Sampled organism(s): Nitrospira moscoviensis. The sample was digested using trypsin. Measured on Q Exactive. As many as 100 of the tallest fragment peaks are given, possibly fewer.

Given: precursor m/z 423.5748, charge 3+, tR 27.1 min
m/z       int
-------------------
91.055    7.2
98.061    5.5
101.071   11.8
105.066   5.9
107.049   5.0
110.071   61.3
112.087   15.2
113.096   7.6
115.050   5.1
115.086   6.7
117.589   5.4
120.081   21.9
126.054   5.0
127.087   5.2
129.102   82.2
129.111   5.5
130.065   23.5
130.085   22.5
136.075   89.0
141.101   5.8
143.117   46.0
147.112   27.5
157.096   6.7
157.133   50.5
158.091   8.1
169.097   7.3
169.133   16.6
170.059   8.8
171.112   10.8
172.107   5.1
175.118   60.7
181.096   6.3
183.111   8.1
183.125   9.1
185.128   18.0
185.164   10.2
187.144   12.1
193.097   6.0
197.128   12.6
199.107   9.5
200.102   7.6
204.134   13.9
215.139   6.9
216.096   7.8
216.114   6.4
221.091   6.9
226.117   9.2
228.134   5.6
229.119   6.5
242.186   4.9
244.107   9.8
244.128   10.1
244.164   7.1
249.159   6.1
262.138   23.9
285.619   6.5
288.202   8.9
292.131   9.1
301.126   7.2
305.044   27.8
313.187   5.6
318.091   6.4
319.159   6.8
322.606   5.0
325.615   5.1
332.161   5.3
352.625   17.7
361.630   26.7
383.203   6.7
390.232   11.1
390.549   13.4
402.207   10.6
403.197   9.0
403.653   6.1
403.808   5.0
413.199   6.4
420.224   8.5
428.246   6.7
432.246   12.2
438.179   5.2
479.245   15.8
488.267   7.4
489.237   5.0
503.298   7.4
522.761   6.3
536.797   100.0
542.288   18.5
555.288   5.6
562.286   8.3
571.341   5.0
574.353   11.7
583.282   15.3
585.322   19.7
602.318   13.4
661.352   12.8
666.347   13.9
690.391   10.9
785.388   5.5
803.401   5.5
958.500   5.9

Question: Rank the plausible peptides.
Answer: {"VPPERPAYAIR": "high, 95%"}

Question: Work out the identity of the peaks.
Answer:
112.087  imm(R-NH3)
129.111  imm(R)
136.075  imm(Y)
158.091  y(1)-NH3
169.133  a(2)
175.118  y(1)
197.128  b(2)
288.202  y(2)
332.161  internal PAY
383.203  internal PER
390.549  y(10)+++
403.197  internal PAYA
488.267  y(8)++
536.797  y(9)++
585.322  y(10)++
690.391  y(6)
958.500  y(8)-NH3